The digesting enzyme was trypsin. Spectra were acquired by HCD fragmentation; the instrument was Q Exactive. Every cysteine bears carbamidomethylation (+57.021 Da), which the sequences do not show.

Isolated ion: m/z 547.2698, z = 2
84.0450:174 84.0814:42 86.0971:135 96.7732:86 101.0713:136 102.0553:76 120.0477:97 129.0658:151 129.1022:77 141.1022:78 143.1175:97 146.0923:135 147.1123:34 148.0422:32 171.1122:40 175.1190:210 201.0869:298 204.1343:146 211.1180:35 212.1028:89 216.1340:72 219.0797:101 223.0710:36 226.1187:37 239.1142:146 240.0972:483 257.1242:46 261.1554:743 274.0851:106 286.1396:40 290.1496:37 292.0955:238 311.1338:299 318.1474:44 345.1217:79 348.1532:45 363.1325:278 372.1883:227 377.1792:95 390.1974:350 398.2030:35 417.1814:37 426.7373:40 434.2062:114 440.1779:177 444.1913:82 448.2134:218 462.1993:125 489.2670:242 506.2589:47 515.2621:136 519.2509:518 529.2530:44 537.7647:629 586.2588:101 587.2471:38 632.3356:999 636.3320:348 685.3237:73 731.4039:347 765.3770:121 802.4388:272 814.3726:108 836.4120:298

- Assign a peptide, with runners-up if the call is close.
  GSM(+15.99)AVLAASDR (confidence 0.99)

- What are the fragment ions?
  86.0971 -> imm L/I; 175.1190 -> y(1); 274.0851 -> b(3)-H2O; 292.0955 -> b(3); 318.1474 -> M(+15.99)AV internal; 345.1217 -> b(4)-H2O; 363.1325 -> b(4); 377.1792 -> y(3); 398.2030 -> b(5)-CH4SO; 434.2062 -> a(5); 444.1913 -> b(5)-H2O; 448.2134 -> y(4); 462.1993 -> b(5); 519.2509 -> y(5); 632.3356 -> y(6); 731.4039 -> y(7); 802.4388 -> y(8)